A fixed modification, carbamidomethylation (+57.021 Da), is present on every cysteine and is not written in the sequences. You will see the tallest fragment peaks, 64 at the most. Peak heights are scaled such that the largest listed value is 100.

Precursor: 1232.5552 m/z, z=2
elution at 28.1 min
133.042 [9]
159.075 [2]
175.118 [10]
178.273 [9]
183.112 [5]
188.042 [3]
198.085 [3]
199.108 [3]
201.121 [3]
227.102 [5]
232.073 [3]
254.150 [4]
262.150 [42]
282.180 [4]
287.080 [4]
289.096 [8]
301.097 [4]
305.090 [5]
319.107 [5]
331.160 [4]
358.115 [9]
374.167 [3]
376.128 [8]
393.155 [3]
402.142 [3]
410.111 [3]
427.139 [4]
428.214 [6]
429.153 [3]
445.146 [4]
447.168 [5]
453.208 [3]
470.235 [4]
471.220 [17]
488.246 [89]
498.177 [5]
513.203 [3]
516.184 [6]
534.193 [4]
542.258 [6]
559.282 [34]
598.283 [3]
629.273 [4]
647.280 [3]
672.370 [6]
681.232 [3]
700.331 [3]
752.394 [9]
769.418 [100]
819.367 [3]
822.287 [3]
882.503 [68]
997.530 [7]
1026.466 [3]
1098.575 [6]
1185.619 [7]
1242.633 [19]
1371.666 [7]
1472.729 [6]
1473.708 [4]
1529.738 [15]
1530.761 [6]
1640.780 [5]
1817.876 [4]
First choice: LSACGSACQGTEGSTDLPLAPESR
How sure: high, 99%
Mods: only the fixed ones
Elemental formula: C98H162N30O40S2
Taxon: Homo sapiens
Peak labels:
m/z 133.04: Imm-C(cam)
m/z 159.08: int(SA)
m/z 175.12: y1
m/z 183.11: b2-H2O
m/z 199.11: int(PE-CO)
m/z 201.12: b2
m/z 227.10: int(PE)
m/z 232.07: int(AC)
m/z 254.15: b3-H2O
m/z 262.15: y2
m/z 282.18: int(PLA)
m/z 287.08: int(CGS-H2O)
m/z 289.10: int(CQ)
m/z 301.10: int(SAC-H2O)
m/z 305.09: int(CGS)
m/z 319.11: int(SAC)
m/z 374.17: y3-NH3
m/z 376.13: int(SACG)
m/z 447.17: int(SACQ)
m/z 470.24: y4-H2O
m/z 471.22: y4-NH3
m/z 488.25: y4
m/z 542.26: y5-NH3
m/z 559.28: y5
m/z 629.27: b7-H2O
m/z 647.28: b7
m/z 672.37: y6
m/z 752.39: y7-NH3
m/z 769.42: y7
m/z 882.50: y8
m/z 997.53: y9
m/z 1098.58: y10
m/z 1185.62: y11
m/z 1242.63: y12
m/z 1371.67: y13
m/z 1472.73: y14
m/z 1529.74: y15
m/z 1640.78: y16-NH3

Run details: Sample species: Homo sapiens. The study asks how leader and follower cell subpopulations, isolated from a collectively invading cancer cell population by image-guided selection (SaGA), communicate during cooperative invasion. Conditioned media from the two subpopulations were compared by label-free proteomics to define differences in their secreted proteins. The sample: material: conditioned medium; strain: leader subpopulation. Protease for the digest: trypsin. MS2 spectra: HCD, acquired on Thermo Orbitrap Fusion Lumos Tribrid.